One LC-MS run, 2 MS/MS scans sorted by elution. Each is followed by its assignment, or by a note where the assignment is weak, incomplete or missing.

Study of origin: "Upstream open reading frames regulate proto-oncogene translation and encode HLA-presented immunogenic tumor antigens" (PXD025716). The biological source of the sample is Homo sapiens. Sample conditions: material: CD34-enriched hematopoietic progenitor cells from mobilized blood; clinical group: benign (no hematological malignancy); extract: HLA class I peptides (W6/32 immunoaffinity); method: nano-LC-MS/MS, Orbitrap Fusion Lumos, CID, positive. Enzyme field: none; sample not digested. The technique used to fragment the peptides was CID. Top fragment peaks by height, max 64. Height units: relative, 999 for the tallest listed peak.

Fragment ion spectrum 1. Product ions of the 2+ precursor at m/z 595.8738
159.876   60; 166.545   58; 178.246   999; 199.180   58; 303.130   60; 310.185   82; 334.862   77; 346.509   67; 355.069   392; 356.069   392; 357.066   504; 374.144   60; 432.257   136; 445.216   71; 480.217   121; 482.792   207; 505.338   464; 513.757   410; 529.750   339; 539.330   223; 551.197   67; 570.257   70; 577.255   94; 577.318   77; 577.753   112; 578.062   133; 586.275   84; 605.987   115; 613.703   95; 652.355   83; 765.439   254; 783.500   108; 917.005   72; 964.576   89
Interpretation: ILAKIRWKY
Match confidence: very likely
Monoisotopic mass: 1189.7335 Da
Backbone bonds with an ion: 5 of 8
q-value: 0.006
Neutral mass: 1189.733 Da
What each peak is:
- a2, 199.18
- y7(2+), 482.79
- b8(2+), 505.34
- y8(2+), 539.33
- y4, 652.36
- y5, 765.44
- y7, 964.58

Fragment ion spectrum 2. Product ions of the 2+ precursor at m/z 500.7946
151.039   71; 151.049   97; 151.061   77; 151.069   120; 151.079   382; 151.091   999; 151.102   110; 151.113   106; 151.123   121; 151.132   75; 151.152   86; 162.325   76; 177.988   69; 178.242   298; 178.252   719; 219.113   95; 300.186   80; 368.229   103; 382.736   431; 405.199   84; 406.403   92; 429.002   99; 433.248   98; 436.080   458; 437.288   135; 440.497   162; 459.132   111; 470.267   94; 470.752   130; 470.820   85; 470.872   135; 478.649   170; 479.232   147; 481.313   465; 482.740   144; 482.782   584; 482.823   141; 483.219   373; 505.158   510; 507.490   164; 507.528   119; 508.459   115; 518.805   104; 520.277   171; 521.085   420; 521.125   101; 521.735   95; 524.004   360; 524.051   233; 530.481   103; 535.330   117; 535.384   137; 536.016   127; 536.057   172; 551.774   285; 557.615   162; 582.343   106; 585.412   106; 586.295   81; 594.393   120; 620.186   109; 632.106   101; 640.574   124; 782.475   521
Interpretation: FASTILHLV
Match confidence: likely
Neutral mass: 999.575 Da
What each peak is:
- b2, 219.11
- y3, 368.23
- y7-18(2+), 382.74
- b8-18(2+), 433.25
- y4, 481.31
- b5, 520.28
- y5, 594.39
- y7, 782.48